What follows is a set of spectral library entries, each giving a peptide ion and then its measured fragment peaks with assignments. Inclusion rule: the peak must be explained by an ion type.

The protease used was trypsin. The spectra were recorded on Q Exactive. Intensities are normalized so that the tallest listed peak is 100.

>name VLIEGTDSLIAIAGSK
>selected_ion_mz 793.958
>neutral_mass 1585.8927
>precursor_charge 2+
m/z,Int.,annotation
129.103,21,y1-H2O
147.113,13,y1
185.166,84,a2
213.161,100,b2
215.139,17,int(IE-CO)
234.145,10,y2
243.135,20,int(IE)
291.166,9,y3
362.204,41,y4
475.289,11,y5
546.328,34,y6
659.410,20,y7
1132.623,15,y12
P(correct): 0.99

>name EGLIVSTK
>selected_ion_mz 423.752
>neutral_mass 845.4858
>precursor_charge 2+
m/z,Int.,annotation
102.056,15,a1
129.103,48,y1-H2O
130.087,29,y1-NH3
143.118,15,int(GL-CO)
147.113,58,y1
159.077,6,a2
161.092,6,int(ST-CO)
169.061,21,b2-H2O
171.113,4,int(GL)
185.166,15,int(IV-CO)
187.072,13,b2
187.108,6,int(VS)
189.088,6,int(ST)
199.181,16,int(LI-CO)
213.161,7,int(IV)
227.176,5,int(LI)
230.150,12,y2-H2O
248.161,51,y2
282.145,13,b3-H2O
284.198,4,int(GLI)
300.156,7,b3
317.183,18,y3-H2O
335.193,100,y3
416.250,8,y4-H2O
434.262,77,y4
547.346,32,y5
P(correct): 0.99

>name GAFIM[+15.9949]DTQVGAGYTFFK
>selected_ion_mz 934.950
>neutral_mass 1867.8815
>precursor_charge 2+
m/z,Int.,annotation
101.071,2,a2
120.081,100,immonium F
129.066,2,b2
129.102,7,y1-H2O
130.086,2,y1-NH3
136.076,7,immonium Y
147.113,10,y1
231.113,5,int(TF-H2O)
249.124,3,int(TF)
261.126,3,int(IM[+15.9949])
263.070,10,int(M[+15.9949]D)
276.135,36,b3
294.182,9,y2
345.140,3,int(DTQ)
376.153,2,int(IM[+15.9949]D)
441.248,12,y3
542.296,15,y4
705.363,4,y5
762.373,6,y6
833.412,3,y7
890.441,33,y8
989.508,10,y9
1100.524,6,y10-NH3
1218.597,5,y11
P(correct): 0.99

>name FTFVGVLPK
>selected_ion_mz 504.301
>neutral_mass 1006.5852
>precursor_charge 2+
m/z,Int.,annotation
120.081,100,immonium F
129.103,12,y1-H2O
130.086,4,y1-NH3
147.113,8,y1
157.098,3,int(VG)
183.149,1,int(LP-CO)
211.144,2,int(LP)
219.150,10,int(FV-CO)
221.129,29,a2
226.155,7,y2-H2O
231.113,10,b2-H2O
244.166,42,y2
247.144,5,int(FV)
249.124,10,b2
256.166,7,int(VGV)
270.182,2,int(GVL)
304.165,9,int(FVG)
357.251,8,y3
369.252,1,int(VGVL)
378.182,3,b3-H2O
403.233,3,int(FVGV)
513.341,11,y5
612.406,8,y6
759.472,6,y7
P(correct): 0.99

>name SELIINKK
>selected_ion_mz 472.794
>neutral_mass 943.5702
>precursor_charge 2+
m/z,Int.,annotation
102.056,11,immonium E
129.103,77,y1-H2O
130.087,18,y1-NH3
147.113,26,y1
189.087,100,a2
217.083,93,b2
275.209,23,y2
330.167,18,b3
372.225,10,y3-NH3
389.253,33,y3
502.337,42,y4
615.422,33,y5
728.503,25,y6
P(correct): 0.99

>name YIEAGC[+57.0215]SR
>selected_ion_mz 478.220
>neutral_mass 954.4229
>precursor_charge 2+
m/z,Int.,annotation
112.087,4,immonium R-NH3
133.043,7,immonium C(cam)
136.076,100,immonium Y
158.093,7,y1-NH3
175.119,12,y1
245.126,5,y2-NH3
249.160,50,a2
262.151,3,y2
277.154,4,b2
550.241,26,y5
661.273,13,y6-H2O
679.283,69,y6
792.363,8,y7
P(correct): 0.99